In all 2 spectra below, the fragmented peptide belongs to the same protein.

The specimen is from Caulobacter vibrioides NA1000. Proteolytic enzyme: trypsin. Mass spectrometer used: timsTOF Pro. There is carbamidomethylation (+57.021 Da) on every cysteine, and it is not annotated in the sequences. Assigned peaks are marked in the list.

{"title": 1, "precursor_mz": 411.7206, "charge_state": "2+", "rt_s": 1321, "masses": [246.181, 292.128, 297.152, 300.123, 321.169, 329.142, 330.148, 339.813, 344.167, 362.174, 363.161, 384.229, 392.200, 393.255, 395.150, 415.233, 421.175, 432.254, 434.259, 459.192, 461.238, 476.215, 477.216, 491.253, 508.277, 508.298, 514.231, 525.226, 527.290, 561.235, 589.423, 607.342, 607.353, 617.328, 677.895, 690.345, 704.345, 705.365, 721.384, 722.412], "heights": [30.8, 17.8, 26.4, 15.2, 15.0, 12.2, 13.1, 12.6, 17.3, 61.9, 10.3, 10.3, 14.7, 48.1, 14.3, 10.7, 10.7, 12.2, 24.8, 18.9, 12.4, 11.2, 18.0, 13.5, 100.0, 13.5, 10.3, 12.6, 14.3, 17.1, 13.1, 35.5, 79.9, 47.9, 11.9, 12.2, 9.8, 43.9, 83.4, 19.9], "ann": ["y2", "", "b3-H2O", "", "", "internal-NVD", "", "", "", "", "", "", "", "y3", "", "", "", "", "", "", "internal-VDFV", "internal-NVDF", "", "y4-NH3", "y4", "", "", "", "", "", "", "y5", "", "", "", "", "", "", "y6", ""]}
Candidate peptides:
* TNVDFVK (confidence 99%)

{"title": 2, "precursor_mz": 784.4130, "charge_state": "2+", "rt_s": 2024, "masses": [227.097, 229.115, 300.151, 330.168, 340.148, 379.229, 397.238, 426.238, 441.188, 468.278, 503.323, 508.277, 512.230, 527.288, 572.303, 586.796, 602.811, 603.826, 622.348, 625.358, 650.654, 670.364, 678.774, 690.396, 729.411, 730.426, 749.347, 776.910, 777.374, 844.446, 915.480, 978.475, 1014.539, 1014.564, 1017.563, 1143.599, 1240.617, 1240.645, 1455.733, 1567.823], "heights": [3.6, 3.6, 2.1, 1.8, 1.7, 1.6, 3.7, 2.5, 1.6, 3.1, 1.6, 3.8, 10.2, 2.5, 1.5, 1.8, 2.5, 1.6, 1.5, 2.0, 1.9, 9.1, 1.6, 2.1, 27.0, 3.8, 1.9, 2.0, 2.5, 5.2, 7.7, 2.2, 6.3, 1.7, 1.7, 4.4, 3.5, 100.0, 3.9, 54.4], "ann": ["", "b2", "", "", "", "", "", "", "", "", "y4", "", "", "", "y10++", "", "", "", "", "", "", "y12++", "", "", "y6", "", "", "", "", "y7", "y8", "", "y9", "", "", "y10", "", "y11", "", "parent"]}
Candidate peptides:
* LDVPEVADPEKLDK (confidence 99%)

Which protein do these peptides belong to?
Ribosomal RNA small subunit methyltransferase E (CCNA_03528, A0A0H3CF65).

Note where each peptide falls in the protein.
TNVDFVK (112-118), LDVPEVADPEKLDK (136-149).

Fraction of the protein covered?
They account for 21 of the protein's 238 residues (9%).